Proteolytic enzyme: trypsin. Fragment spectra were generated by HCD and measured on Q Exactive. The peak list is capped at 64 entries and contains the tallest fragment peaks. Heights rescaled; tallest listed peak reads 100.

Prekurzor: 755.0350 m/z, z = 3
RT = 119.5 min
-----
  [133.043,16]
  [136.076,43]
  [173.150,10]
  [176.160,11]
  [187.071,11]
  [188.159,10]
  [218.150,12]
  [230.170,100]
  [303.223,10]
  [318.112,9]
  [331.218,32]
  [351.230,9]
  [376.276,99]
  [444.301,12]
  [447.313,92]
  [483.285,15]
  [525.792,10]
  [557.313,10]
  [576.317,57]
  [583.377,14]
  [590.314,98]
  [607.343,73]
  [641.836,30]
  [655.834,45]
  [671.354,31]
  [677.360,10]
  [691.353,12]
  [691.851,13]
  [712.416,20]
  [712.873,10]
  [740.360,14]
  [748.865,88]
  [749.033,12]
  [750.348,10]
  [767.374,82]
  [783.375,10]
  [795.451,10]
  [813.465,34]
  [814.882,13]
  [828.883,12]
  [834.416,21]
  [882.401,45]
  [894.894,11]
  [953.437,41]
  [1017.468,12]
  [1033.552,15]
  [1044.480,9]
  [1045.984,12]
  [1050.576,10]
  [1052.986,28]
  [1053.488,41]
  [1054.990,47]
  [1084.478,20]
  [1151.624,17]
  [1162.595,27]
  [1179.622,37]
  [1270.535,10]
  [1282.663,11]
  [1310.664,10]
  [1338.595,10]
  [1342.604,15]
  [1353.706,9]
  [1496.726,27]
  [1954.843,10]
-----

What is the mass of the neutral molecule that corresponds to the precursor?
The value is 2262.083 Da, the product of (m/z − 1.00728) and 3.

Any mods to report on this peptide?
Yes; a TMT 6/10/11-plex tag on the N-terminus, carbamidomethylation on C12, carbamidomethylation on C13 and a TMT 6/10/11-plex tag on K15.

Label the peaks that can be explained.
tag ion = 230.17, y(1)+ = 376.28, b(8)++ = 590.31, y(2)+ = 447.31, b(11)++ = 748.87, y(4)+ = 767.37, y(3)+ = 607.34, b(9)++ = 655.83, y(5)+ = 882.40, Imm-Y = 136.08, y(6)+ = 953.44, b(8)+ = 1179.62, b(5)-NH3+ = 813.47, b(1)+ = 331.22, b(8)-NH3+ = 1162.60, b(11)+ = 1496.73, b(4)-NH3+ = 712.42, y(7)+ = 1084.48, a(8)+ = 1151.62, Imm-C(cam) = 133.04, b(7)-NH3+ = 1033.55, b(11)-NH3++ = 740.36, b(3)-NH3+ = 583.38, b(10)++ isotope = 691.85, b(10)++ = 691.35, b(12)++ = 828.88, prec-H2O+++ = 749.03, b(2)+ = 444.30, int. GE = 187.07, a(9)+ = 1282.66, b(7)+ = 1050.58, b(7)++ = 525.79, a(1)+ = 303.22, y(4)-NH3+ = 750.35, b(9)+ = 1310.66, y(9)+ = 1270.54, int. GEM = 318.11

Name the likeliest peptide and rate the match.
[+229.1629]-TLRETYGEMADC[+57.0215]C[+57.0215]AK[+229.1629]
Match confidence: 99%